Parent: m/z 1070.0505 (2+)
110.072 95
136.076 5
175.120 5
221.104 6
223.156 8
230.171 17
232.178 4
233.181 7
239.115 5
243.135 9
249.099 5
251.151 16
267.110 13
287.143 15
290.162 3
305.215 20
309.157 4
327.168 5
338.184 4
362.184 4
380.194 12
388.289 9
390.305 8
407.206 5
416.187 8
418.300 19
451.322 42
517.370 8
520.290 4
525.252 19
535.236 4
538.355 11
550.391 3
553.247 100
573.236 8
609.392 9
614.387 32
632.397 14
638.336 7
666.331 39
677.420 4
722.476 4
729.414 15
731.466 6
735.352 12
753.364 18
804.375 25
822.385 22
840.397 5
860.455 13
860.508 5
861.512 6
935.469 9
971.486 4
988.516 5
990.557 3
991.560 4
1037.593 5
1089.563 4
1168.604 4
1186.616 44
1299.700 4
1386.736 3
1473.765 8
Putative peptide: [+42.0106]-MLEHLSSLPTQMDYK[+304.2071] - 99%
PTMs: acetylation on the N-terminus and a TMTpro tag on K15 | Elemental formula: C88[13C]7H152N20[15N]2O29S2 | Precursor mass error: +7.1 ppm | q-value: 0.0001 | Protein match: Signal peptidase complex subunit 1 (Spcs1, Q9D958) | Position in protein: 60-74 | Measured neutral mass: 2138.086 Da
Annotated peaks:
110.072	Imm-H
136.076	Imm-Y
223.156	int. HL-CO
239.115	int. EH-CO
243.135	int. LE
249.099	int. EH-H2O
251.151	int. HL
267.110	int. EH
287.143	b2
305.215	tag ion
309.157	int. PTQ-H2O
327.168	int. PTQ
338.184	int. HLS
362.184	int. LEH-H2O
380.194	int. LEH
416.187	b3
451.322	y1
525.252	a4
535.236	b4-H2O
553.247	b4
573.236	int. PTQMD
614.387	y2
638.336	a5
666.331	b5
729.414	y3
735.352	b6-H2O
753.364	b6
822.385	b7-H2O
840.397	b7
860.455	y4
935.469	b8-H2O
971.486	y5-NH3
988.516	y5
1089.563	y6
1168.604	y7-H2O
1186.616	y7
1299.700	y8
1386.736	y9
1473.765	y10

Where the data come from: Source organism: Mus musculus. The sample: run type: fraction series; material: liver; fraction: 48. The digestion used trypsin. Peptides were fragmented with HCD and the spectra were recorded on Orbitrap Exploris 480.